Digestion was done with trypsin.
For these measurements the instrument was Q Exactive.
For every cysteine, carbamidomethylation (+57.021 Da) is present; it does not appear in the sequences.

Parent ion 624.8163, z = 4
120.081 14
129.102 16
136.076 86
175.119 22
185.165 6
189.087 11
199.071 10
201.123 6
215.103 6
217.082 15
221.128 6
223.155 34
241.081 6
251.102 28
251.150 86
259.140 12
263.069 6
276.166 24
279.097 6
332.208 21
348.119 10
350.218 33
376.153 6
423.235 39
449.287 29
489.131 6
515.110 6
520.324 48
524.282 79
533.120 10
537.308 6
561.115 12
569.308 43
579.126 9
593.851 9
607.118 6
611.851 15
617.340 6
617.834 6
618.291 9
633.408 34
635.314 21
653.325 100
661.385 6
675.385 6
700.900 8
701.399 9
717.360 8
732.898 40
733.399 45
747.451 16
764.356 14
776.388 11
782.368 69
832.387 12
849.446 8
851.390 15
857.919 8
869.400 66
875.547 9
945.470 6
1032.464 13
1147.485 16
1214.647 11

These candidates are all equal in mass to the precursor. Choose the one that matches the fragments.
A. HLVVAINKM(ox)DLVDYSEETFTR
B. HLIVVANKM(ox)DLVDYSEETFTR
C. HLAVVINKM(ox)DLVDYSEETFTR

A
Match counts for b and y ions: 19 for A, 16 for B and 17 for C.

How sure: 99%
Fragment annotation: 120.081 F immonium, 136.076 Y immonium, 175.119 y1, 189.087 int SE-CO, 199.071 int SE-H2O, 215.103 int VD, 217.082 int SE, 223.155 a2, 251.102 int YS, 251.150 b2, 259.140 y2-NH3, 263.069 int M(ox)D, 276.166 y2, 279.097 int DY, 332.208 b3-H2O, 350.218 b3, 376.153 int M(ox)DL, 423.235 y3, 449.287 b4, 520.324 b5, 524.282 y4, 569.308 b10(2+), 617.340 b11-NH3(2+), 633.408 b6, 635.314 y5-H2O, 653.325 y5, 675.385 b12(2+), 732.898 b13(2+), 733.399 b13(2+) isotope, 747.451 b7, 764.356 y6-H2O, 782.368 y6, 851.390 y7-H2O, 869.400 y7, 875.547 b8, 1032.464 y8, 1147.485 y9